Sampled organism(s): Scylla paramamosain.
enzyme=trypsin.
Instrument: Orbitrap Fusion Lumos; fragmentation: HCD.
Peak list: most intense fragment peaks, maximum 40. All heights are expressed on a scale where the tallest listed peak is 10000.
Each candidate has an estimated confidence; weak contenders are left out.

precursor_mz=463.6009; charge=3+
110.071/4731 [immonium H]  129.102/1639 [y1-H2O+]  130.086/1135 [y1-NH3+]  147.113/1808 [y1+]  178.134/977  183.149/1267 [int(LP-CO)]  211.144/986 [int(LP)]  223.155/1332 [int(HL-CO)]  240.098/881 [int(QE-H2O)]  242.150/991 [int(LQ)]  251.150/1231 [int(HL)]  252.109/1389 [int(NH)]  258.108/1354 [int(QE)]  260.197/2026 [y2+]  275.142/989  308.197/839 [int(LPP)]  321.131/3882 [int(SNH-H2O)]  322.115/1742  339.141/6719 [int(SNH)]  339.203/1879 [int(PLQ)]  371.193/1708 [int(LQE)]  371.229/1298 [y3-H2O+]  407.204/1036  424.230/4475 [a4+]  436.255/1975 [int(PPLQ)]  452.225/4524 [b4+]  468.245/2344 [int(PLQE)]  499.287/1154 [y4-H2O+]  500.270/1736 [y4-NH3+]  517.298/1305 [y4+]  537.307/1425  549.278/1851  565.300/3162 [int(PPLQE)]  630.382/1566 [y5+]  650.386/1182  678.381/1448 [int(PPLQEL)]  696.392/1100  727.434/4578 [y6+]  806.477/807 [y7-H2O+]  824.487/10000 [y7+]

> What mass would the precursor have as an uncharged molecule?
From (m/z − 1.00728) × 3 we get 1387.781 Da.

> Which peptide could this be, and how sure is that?
ISNHLPPLQELK (prob. 99%)